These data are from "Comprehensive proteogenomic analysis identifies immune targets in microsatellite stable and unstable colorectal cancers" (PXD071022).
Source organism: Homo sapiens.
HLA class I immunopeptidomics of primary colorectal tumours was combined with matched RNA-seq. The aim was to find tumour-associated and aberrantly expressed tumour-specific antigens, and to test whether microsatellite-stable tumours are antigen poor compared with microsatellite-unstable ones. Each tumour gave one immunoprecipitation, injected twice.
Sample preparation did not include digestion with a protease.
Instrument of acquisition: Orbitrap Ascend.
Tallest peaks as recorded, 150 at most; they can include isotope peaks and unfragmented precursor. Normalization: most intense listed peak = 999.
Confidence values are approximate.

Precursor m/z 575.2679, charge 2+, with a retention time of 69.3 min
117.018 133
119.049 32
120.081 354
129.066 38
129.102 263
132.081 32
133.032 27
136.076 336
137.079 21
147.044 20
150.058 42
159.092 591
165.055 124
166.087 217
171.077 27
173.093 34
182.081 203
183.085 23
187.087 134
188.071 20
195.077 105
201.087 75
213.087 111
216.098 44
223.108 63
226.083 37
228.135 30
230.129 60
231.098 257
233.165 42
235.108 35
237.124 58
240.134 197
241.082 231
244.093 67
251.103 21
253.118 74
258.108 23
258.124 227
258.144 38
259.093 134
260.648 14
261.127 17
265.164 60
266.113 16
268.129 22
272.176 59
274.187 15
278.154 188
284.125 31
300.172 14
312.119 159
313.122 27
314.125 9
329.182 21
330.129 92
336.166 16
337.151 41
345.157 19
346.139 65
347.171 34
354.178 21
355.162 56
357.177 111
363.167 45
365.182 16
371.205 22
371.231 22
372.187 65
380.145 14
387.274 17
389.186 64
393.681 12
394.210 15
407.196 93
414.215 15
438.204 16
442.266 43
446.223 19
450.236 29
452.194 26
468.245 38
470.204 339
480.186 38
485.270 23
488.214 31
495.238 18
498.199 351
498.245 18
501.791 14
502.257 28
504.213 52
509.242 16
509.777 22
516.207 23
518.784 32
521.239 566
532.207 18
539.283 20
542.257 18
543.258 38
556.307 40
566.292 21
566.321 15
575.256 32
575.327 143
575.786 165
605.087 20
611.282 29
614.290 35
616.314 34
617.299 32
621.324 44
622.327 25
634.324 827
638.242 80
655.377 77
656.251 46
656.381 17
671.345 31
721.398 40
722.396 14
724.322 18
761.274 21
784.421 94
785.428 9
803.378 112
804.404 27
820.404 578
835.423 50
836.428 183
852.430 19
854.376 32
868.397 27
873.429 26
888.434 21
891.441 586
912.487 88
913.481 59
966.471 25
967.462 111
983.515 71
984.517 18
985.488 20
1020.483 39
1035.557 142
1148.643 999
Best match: EEAWINEKM
Est. probability: 0.99
Alternative assignments: none found
Calculated monoisotopic mass: 1148.5172 Da | Mass error: +3.5 ppm | Intensity explained: 47% | Bonds covered: 8 of 8 | Protein: Spectrin alpha chain, non-erythrocytic 1 (SPTAN1, Q13813) | Protein's organism: Homo sapiens | Precursor neutral mass: 1148.521 Da
Labelled peaks: y1 (150.058) | W immonium (159.092) | EA-CO internal (173.093) | EA internal (201.087) | NE-CO internal (216.098) | NE-H2O internal (226.083) | IN internal (228.135) | AW-CO internal (230.129) | a2 (231.098) | b2-H2O (241.082) | NE internal (244.093) | AW internal (258.124) | b2 (259.093) | WI-CO internal (272.176) | y2 (278.154) | WI internal (300.172) | b3-H2O (312.119) | b3-H2O M+1 (313.122) | b3-H2O M+2 (314.125) | b3 (330.129) | NEK-H2O internal (354.178) | INE internal (357.177) | NEK internal (372.187) | y3-H2O (389.186) | y3 (407.196) | WIN internal (414.215) | y7²⁺ (446.223) | INEK internal (485.270) | a4 (488.214) | b4-H2O (498.199) | y4-NH3 (504.213) | b4 (516.207) | y4 (521.239) | WINE internal (543.258) | b5-H2O (611.282) | y5-H2O (616.314) | y5-NH3 (617.299) | y5 (634.324) | y6-NH3 (803.378) | y6 (820.404) | b7-H2O (854.376) | y7-H2O (873.429) | y7 (891.441) | y8 (1020.483)
Further peaks fit a co-eluting peptide: KEAINVEQAF, 2+, precursor 574.80. Ions: y1 (166.087) | y2 (237.124) | b2 (258.144) | b3 (329.182) | y3 (365.182) | b4 (442.266) | b5 (556.307) | b6 (655.377) | b7 (784.421) | b9 (983.515)